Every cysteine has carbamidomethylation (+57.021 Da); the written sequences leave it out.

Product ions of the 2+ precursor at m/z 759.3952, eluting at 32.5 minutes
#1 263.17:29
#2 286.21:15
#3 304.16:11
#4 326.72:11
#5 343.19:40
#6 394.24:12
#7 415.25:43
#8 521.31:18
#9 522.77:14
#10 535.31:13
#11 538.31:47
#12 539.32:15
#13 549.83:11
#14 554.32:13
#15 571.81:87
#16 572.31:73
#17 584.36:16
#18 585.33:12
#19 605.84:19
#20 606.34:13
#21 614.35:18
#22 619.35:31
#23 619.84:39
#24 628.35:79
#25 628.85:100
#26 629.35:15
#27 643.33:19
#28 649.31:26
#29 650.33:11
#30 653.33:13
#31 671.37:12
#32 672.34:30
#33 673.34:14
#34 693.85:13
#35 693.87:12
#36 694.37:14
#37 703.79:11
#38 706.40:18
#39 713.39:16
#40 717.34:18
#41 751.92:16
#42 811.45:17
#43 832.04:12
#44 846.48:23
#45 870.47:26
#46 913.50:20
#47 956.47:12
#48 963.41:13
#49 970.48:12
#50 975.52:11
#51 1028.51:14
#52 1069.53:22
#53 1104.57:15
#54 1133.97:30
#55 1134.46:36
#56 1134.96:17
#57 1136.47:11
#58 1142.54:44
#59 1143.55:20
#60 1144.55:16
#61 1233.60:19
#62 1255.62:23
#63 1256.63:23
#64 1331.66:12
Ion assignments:
b10^2+	571.81
b11^2+	628.35
b10	1142.54
b4	415.25
b6	672.34
y2	263.17
b11	1255.62
y7	846.48
b11 isotope	1256.63
b10 isotope	1143.55
b8	913.50
b3	286.21
b6 isotope	673.34
b9	1028.51
y11	1331.66
y8	975.52
Best match: SVVEQEKLDNLML (confidence 99%)
Modified residues: none | Backbone bonds with an ion: 9 of 12 | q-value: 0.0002 | Organism: Homo sapiens | Stretches of unproven order: S1-V2, K7-L8, M12-L13

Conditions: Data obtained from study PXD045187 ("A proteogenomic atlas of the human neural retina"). The sample was obtained from Homo sapiens. Retina homogenised, reduced/alkylated, in-solution digestion with trypsin, chymotrypsin or LysC+AspN; Evosep One C18 (30 samples/day), timsTOF Pro 2, positive mode dda-PASEF. Conditions of this sample: material: neural retina; clinical group: healthy (no visual impairment). Proteolysis: chymotrypsin. Instrument of acquisition: timsTOF Pro 2. Expect fragment mass errors of up to 0.5 m/z.